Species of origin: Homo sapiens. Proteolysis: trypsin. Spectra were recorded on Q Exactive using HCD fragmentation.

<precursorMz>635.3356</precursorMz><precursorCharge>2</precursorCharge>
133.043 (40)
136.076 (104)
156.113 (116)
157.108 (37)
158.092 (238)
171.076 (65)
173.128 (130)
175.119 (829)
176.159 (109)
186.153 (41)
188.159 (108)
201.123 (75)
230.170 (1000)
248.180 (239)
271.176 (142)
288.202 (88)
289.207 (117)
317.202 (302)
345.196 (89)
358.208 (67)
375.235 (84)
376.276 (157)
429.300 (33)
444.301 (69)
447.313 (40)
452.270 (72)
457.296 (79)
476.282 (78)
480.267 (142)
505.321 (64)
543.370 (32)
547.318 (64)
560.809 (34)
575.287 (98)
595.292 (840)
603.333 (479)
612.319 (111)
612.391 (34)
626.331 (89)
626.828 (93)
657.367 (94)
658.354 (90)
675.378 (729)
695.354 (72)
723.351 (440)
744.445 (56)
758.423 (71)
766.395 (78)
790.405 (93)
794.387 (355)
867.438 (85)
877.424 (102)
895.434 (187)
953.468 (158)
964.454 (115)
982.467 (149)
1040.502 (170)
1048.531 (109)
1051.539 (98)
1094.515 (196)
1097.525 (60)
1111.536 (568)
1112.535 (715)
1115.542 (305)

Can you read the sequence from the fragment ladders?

The precursor at m/z 635.3356 with charge 2+ has a neutral mass of 1268.657 Da.

Stepping through the y ions from the C-terminus, beginning from water plus a proton (19.018):
y1 175.119: +156.101 = R
y2 288.202: +113.083 = L/I
y3 375.235: +87.033 = S
y4 476.282: +101.047 = T
y5 547.318: +71.036 = A
y6 675.378: +128.060 = Q
y7 790.405: +115.027 = D
y8 953.468: +163.063 = Y
The whole peptide (MH+) lies 316.20 above the last y ion, matching S with the terminal +229.16

b series read N-terminus first; origin at a proton (1.007):
b1 317.202: +316.195 = S with the terminal +229.16
b2 480.267: +163.065 = Y
b3 595.292: +115.025 = D
b4 723.351: +128.059 = Q
b5 794.387: +71.036 = A
b6 895.434: +101.047 = T
b7 982.467: +87.033 = S
Whole peptide (MH+, less water) minus the last b ion: 269.19 = a mass that would fit L/I + R

So the match is [+229.1629]-SYDQATSLR, and its mass works out to 1268.656 Da. The mass differences alone cannot distinguish L from I.

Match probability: 99%
Matched peaks:
136.076,immonium Y
157.108,y1-H2O
158.092,y1-NH3
173.128,int(SL-CO)
175.119,y1
201.123,int(SL)
230.170,intact tag
271.176,y2-NH3
288.202,y2
289.207,a1
317.202,b1
358.208,y3-NH3
375.235,y3
452.270,a2
476.282,y4
480.267,b2
547.318,y5
595.292,b3
626.331,parent-H2O++
626.828,parent-H2O++ isotope
657.367,y6-H2O
658.354,y6-NH3
675.378,y6
695.354,a4
723.351,b4
766.395,a5
790.405,y7
794.387,b5
867.438,a6
877.424,b6-H2O
895.434,b6
953.468,y8
964.454,b7-H2O
982.467,b7